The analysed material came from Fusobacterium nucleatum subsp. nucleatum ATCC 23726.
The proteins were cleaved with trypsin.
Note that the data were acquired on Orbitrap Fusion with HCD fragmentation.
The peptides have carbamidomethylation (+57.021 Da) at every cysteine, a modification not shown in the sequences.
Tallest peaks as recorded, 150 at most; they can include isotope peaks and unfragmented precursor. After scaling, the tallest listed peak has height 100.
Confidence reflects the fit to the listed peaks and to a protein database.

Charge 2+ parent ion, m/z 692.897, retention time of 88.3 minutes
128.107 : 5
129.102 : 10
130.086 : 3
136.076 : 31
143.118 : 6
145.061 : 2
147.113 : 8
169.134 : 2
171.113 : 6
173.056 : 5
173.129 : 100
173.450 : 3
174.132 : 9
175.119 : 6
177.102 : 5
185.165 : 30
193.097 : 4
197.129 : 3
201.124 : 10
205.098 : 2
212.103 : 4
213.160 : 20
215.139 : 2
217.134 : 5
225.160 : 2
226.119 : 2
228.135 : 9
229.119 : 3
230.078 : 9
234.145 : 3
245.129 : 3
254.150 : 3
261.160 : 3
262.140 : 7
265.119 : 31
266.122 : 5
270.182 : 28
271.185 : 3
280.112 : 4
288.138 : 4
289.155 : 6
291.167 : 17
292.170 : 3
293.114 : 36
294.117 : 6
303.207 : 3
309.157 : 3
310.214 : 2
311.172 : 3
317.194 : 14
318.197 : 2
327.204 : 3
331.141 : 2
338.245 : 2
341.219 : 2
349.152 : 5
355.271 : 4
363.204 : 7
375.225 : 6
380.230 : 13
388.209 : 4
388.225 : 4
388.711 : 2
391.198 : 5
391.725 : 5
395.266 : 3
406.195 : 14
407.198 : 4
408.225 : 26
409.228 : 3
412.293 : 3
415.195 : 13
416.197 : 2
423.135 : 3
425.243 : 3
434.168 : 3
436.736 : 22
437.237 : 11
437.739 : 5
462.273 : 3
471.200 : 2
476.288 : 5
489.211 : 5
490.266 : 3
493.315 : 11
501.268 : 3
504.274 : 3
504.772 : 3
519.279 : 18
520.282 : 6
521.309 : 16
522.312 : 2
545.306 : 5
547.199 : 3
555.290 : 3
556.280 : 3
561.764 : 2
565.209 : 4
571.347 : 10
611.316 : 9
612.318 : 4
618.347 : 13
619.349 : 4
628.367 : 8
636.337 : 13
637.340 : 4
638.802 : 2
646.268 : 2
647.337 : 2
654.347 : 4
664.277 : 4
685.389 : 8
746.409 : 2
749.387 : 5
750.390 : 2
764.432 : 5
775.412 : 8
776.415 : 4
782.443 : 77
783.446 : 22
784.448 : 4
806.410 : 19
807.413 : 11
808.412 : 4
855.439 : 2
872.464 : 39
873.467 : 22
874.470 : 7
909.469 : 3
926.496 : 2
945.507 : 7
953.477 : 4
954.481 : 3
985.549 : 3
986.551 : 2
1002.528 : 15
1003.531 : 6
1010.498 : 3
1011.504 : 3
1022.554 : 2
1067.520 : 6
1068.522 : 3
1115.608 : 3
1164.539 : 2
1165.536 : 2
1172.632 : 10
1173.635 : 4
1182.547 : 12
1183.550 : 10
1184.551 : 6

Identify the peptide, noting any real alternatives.
VLGLGYPGGPVIDK
Reliability: very strong, 99%

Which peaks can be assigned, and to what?
| m/z | ion |
|---|---|
| 147.113 | y1 |
| 262.140 | y2 |
| 375.225 | y3 |
| 571.347 | y5 |
| 628.367 | y6 |
| 685.389 | y7 |
| 782.443 | y8 |
| 391.725 | y8^2 |
| 945.507 | y9 |
| 1002.528 | y10 |
| 1115.608 | y11 |
| 1172.632 | y12 |
| 213.160 | b2 |
| 270.182 | b3 |
| 129.102 | y1-18 |
| 130.086 | y1-17 |
| 764.432 | y8-18 |
| 185.165 | a2 |
| 212.103 | int. PGG |
| 228.135 | int. GLG |
| 254.150 | int. GPV |
| 309.157 | int. PGGP |
| 310.214 | int. PVI |
| 311.172 | int. GGPV |
| 341.219 | int. LGLG |
| 391.198 | int. GLGY |
| 408.225 | int. PGGPV |
| 425.243 | int. PVID |
| 521.309 | int. PGGPVI |
| 136.076 | immonium Y |
| 271.185 | b3 M+1 |
| 409.228 | int. PGGPV M+1 |
| 522.312 | int. PGGPVI M+1 |
| 783.446 | y8 M+1 |
| 784.448 | y8 M+2 |
| 1003.531 | y10 M+1 |
| 1173.635 | y12 M+1 |

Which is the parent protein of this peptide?
tRNA N6-adenosine threonylcarbamoyltransferase (tsaD, Q8RFX8), residues 171 to 184.

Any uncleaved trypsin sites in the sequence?
No.

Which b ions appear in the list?
b2 and b3.

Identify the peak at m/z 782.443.
mz=782.443; ion=y8; description=the last 8 residues (PGGPVIDK), charge 1+